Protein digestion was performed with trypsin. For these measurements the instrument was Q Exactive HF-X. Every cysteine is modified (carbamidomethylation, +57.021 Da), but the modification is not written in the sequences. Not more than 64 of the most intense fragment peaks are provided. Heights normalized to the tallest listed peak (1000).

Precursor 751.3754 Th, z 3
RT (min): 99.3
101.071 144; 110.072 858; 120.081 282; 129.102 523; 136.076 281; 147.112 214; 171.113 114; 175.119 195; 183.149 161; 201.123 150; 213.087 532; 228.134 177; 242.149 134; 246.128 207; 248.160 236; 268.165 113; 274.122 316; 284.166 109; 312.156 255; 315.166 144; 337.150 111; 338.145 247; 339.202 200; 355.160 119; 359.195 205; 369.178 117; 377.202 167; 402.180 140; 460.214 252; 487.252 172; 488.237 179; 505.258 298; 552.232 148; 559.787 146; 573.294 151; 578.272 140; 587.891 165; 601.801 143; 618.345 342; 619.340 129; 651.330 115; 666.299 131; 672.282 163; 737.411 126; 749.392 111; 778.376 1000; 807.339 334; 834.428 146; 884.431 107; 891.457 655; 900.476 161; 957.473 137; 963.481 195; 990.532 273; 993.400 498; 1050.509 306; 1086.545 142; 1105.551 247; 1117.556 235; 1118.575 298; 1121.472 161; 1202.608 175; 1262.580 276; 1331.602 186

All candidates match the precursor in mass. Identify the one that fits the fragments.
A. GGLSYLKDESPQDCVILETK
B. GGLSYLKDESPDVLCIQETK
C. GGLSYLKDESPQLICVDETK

B; GGLSYLKDESPDVLCIQETK.

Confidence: almost certain
Matched peaks: 101.071 Imm-Q | 129.102 y(1)-H2O | 136.076 Imm-Y | 147.112 y(1) | 171.113 internal GL | 201.123 internal LS | 213.087 internal PD | 228.134 b(3) | 242.149 internal IQ | 246.128 internal LC-CO | 248.160 y(2) | 274.122 internal LC | 312.156 internal PDV | 315.166 b(4) | 359.195 y(3)-H2O | 377.202 y(3) | 402.180 internal CIQ | 460.214 b(5)-H2O | 487.252 y(4)-H2O | 488.237 y(4)-NH3 | 505.258 y(4) | 601.801 y(10)^2 | 618.345 y(5) | 778.376 y(6) | 834.428 b(8) | 891.457 y(7) | 963.481 b(9) | 990.532 y(8) | 1050.509 b(10) | 1105.551 y(9) | 1202.608 y(10) | 1262.580 b(12)